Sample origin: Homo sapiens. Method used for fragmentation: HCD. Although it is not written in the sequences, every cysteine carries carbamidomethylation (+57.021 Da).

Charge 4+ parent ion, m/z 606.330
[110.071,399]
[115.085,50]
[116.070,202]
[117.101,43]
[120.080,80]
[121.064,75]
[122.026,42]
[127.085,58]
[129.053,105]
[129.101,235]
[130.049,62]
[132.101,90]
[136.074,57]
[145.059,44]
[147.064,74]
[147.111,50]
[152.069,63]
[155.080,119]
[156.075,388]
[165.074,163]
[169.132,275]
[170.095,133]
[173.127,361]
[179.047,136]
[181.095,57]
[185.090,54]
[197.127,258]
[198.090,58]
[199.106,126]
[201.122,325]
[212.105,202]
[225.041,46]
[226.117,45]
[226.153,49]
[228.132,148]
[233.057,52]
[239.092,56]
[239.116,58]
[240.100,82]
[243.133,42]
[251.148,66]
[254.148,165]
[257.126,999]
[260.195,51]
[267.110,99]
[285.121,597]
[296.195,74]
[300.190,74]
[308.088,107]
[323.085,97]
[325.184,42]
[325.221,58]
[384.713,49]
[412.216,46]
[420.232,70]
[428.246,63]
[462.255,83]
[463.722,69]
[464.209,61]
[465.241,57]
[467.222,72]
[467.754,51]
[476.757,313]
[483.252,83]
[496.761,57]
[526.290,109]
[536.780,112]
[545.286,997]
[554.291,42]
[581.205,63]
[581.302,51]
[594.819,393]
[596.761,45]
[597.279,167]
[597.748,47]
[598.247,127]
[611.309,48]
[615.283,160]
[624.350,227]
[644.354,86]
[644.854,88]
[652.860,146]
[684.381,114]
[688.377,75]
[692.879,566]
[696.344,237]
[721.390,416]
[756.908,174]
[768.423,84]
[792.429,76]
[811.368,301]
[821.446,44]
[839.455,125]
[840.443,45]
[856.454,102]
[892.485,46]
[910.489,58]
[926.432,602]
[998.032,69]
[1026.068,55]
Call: TVVQPSVGAAAGPVVPPCPGRIRH
Assignment confidence: highly likely, 90%
Formula: C106H176N34O29S
Calculated monoisotopic mass: 2421.3063 Da
Intensity explained: 39%
From protein: Alpha-2-HS-glycoprotein (AHSG, P02765)
Observed mass: 2421.291 Da
Order not shown by the fragments: T1-V2, P5-V7, P17-R23
What each peak is: 156.075: y1, 496.761: y8 2+, 545.286: y9 2+, 594.819: y10 2+, 644.354: y11 2+, 692.879: y12 2+, 462.255: y12 3+, 721.390: y13 2+, 756.908: y14 2+, 792.429: y15 2+, 856.454: y17 2+, 998.032: y20 2+, 201.122: b2, 300.190: b3, 428.246: b4, 768.423: b8, 839.455: b9, 910.489: b10, 821.446: b9-H2O, 892.485: b10-H2O, 173.127: a2, 226.117: int. AGP, 228.132: int. VGA, 254.148: int. GPV, 296.195: int. PVV, 325.184: int. VQP, 412.216: int. VQPS, 483.252: int. PSVGAA, 110.071: immonium H, 644.854: y11 2+ isotope